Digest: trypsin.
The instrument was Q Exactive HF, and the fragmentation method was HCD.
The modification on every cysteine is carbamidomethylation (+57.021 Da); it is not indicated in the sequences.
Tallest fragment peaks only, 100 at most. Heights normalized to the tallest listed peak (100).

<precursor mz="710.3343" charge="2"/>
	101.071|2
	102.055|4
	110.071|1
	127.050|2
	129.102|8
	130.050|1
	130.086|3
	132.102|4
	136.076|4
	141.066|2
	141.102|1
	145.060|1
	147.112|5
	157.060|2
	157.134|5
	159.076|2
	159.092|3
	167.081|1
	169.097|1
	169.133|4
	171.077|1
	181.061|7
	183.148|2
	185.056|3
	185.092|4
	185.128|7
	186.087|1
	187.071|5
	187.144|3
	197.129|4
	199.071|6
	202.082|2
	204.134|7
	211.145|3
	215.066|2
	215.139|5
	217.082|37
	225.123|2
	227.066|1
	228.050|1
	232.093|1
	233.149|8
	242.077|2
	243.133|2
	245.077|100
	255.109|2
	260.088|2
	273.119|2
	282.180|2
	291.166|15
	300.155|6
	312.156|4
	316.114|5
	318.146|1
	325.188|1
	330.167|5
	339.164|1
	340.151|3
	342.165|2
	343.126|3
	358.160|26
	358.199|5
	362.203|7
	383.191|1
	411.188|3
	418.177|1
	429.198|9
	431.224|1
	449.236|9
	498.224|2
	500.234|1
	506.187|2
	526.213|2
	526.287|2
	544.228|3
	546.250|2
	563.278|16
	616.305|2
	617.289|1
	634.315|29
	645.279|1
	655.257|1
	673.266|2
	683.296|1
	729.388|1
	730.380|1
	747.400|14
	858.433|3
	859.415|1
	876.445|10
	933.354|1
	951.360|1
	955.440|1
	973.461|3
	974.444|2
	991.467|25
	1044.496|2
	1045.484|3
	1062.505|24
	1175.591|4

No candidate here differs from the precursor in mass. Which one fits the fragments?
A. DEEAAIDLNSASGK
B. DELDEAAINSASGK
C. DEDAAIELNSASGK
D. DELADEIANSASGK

D fits best.

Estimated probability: 99%
Ions assigned: 102.055 = imm E | 127.050 = internal-SG-H2O | 129.102 = y(1)-H2O | 130.086 = y(1)-NH3 | 141.066 = internal-SA-H2O | 145.060 = internal-SG | 147.112 = y(1) | 157.134 = internal-LA-CO | 159.076 = internal-SA | 185.128 = internal-LA | 186.087 = internal-AN | 187.071 = internal-AD | 202.082 = internal-NS | 204.134 = y(2) | 215.139 = internal-EL-CO | 217.082 = a(2) | 225.123 = internal-EL-H2O | 227.066 = b(2)-H2O | 243.133 = internal-EL | 245.077 = b(2) | 255.109 = internal-ANS-H2O | 273.119 = internal-ANS | 291.166 = y(3) | 300.155 = internal-LAD | 316.114 = internal-ADE | 330.167 = a(3) | 340.151 = b(3)-H2O | 358.160 = b(3) | 362.203 = y(4) | 411.188 = b(4)-H2O | 429.198 = b(4) | 431.224 = y(5)-H2O | 449.236 = y(5) | 526.213 = b(5)-H2O | 544.228 = b(5) | 546.250 = y(6)-NH3 | 563.278 = y(6) | 616.305 = y(7)-H2O | 617.289 = y(7)-NH3 | 634.315 = y(7) | 655.257 = b(6)-H2O | 673.266 = b(6) | 729.388 = y(8)-H2O | 730.380 = y(8)-NH3 | 747.400 = y(8) | 858.433 = y(9)-H2O | 859.415 = y(9)-NH3 | 876.445 = y(9) | 973.461 = y(10)-H2O | 974.444 = y(10)-NH3 | 991.467 = y(10) | 1044.496 = y(11)-H2O | 1045.484 = y(11)-NH3 | 1062.505 = y(11) | 1175.591 = y(12)